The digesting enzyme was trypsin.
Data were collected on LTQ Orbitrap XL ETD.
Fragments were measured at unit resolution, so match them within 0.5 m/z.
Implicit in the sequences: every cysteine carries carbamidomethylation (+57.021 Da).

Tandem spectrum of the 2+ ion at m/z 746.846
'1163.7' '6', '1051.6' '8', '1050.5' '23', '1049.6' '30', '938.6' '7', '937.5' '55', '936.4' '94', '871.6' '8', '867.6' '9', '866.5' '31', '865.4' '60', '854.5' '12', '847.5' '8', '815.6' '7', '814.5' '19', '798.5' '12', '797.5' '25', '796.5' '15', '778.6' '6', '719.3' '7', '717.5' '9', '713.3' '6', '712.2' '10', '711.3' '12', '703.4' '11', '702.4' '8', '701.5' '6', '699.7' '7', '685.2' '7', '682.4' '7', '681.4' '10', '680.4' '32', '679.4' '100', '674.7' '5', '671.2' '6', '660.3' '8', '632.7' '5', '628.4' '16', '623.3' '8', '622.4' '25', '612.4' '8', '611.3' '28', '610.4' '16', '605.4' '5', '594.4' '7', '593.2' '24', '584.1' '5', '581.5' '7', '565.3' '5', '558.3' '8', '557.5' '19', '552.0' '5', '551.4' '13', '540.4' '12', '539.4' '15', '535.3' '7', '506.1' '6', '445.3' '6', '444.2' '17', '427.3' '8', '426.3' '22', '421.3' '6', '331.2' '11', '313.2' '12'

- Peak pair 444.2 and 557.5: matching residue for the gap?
  With a residue mass of 113.1, leucine or isoleucine (L/I) matches the gap of 113.3.

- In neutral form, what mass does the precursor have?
  Mass (neutral) 1491.677 Da, computed as (m/z − 1.00728) × 2.

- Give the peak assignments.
  421.3 y3, 535.3 y4, 622.4 y5, 679.4 y6, 865.4 y7, 936.4 y8, 1049.6 y9, 331.2 b3, 444.2 b4, 557.5 b5, 628.4 b6, 814.5 b7, 871.6 b8, 605.4 y5-NH3, 847.5 y7-H2O, 313.2 b3-H2O, 426.3 b4-H2O, 539.4 b5-H2O, 610.4 b6-H2O, 611.3 b6-NH3, 796.5 b7-H2O, 797.5 b7-NH3, 854.5 b8-NH3, 445.3 b4 isotope, 558.3 b5 isotope, 612.4 b6-NH3 isotope, 623.3 y5 isotope, 680.4 y6 isotope, 798.5 b7-NH3 isotope, 815.6 b7 isotope, 866.5 y7 isotope, 937.5 y8 isotope, 1050.5 y9 isotope

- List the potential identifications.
  DNTLIAWGSNMDR (prob. 0.99)